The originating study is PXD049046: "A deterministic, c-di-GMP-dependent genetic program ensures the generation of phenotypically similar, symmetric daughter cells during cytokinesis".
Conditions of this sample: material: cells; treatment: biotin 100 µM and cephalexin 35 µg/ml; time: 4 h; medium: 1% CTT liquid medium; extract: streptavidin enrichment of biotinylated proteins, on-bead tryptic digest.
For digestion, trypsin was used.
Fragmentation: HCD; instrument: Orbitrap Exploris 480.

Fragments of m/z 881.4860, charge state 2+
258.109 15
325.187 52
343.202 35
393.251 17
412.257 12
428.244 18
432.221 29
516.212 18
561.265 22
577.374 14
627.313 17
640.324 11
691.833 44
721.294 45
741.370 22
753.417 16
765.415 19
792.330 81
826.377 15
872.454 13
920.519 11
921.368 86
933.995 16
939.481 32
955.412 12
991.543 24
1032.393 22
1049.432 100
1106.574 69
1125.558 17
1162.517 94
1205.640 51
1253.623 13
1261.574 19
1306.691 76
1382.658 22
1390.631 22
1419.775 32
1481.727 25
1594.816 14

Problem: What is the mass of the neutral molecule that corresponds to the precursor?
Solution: By the relation M = (m/z − 1.00728) × 2, M is 1760.957 Da.

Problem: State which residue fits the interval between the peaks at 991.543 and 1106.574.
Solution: Between the peaks lies a gap of 115.031, matching aspartate (D), for which the residue mass is 115.027.

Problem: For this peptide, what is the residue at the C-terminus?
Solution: Residue: lysine (K).

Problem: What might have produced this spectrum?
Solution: LTQLTVDADEVALFVK
P(correct): 99%

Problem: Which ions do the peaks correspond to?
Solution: 393.251 [y3] | 577.374 [y5] | 920.519 [y8] | 991.543 [y9] | 1106.574 [y10] | 1205.640 [y11] | 1306.691 [y12] | 1419.775 [y13] | 343.202 [b3] | 765.415 [y14-H2O^2] | 325.187 [b3-H2O] | 753.417 [b7-H2O] | 939.481 [b9-H2O]

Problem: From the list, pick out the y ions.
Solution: y3, y5, y8, y9, y10, y11, y12 and y13.

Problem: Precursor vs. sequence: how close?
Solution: The error is +0.8 ppm relative to the theoretical m/z of 881.4853.

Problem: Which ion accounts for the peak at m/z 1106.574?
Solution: Peak at m/z 1106.574, assigned y10: the last 10 residues (DADEVALFVK), charge 1+.